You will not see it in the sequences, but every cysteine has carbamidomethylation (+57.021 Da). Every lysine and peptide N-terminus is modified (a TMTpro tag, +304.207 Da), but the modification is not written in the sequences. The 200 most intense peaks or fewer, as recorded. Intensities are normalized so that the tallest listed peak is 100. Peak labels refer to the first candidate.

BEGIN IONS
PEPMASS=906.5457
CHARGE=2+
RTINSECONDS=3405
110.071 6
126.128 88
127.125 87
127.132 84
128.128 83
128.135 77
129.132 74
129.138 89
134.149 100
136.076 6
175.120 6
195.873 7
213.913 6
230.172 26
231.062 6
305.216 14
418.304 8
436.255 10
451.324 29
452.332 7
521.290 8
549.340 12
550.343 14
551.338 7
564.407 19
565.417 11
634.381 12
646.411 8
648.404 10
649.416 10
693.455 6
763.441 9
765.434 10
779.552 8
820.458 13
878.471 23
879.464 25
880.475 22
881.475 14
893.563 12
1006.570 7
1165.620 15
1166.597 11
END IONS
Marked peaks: 126.128 tag reporter, 127.125 tag reporter, 127.132 tag reporter, 128.128 tag reporter, 128.135 tag reporter, 129.132 tag reporter, 129.138 tag reporter, 134.149 tag reporter, 305.216 cleaved tag, 451.324 y1, 521.290 b2, 634.381 b3, 646.411 y8^2+, 693.455 y3, 820.458 b4, 893.563 y5, 1006.570 b6
Candidate peptides:
1. SELWVSLIEK: 0.95
Modifications: only the fixed ones | Precursor error: +4.3 ppm | Backbone bonds with an ion: 7 of 9 | Source protein: Calpain-7 (Capn7, Q9R1S8) | Residues: 368-377 | Protein's organism: Mus musculus | Precursor neutral mass: 1811.077 Da | Order taken from the database: S1-E2, I8-E9

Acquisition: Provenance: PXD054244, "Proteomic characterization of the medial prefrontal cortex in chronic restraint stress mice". The sample is from Mus musculus. Conditions of this sample: material: medial prefrontal cortex. Protease used: trypsin. Acquisition instrument: Orbitrap Fusion Lumos.